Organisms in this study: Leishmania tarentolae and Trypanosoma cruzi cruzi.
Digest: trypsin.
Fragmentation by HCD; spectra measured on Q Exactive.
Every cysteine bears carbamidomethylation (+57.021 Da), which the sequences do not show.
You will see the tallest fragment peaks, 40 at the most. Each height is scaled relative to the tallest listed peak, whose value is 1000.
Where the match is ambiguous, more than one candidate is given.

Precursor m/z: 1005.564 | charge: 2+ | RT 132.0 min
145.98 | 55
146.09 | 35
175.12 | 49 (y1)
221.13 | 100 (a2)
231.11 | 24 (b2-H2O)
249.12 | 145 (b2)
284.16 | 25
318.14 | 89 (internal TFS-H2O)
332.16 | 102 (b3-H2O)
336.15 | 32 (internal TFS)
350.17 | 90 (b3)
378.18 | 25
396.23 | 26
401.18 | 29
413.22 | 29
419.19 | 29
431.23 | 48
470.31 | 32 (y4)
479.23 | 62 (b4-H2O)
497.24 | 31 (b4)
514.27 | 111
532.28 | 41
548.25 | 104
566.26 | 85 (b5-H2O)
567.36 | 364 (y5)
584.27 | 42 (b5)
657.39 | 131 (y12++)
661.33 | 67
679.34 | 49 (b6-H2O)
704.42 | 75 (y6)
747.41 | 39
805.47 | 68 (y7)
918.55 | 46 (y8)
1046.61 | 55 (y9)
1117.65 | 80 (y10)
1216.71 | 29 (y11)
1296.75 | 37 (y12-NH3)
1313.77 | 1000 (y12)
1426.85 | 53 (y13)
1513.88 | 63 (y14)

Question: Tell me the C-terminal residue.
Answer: R (arginine).

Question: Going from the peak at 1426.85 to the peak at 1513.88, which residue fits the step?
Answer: The gap equals 87.03 and corresponds to serine (S), which has a residue mass of 87.03.

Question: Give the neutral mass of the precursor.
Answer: It comes to 2009.113 Da, via (m/z − 1.00728) × 2.

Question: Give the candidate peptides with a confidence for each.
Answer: TFTFSIPVAQLTHPPVVR, probability 0.99

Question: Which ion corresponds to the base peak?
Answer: The ion at m/z 1313.77 is y12, corresponding to the last 12 residues (PVAQLTHPPVVR), charge 1+.

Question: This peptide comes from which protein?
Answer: Uncharacterized protein (LtaPh_3549900, A0A640KU21, Leishmania tarentolae), residues 78 to 95.

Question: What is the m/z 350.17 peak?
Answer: m/z 350.17 is due to b3, that is, the first 3 residues (TFT), charge 1+.

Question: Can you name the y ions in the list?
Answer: y1, y4, y5, y6, y7, y8, y9, y10, y11, y12, y13 and y14.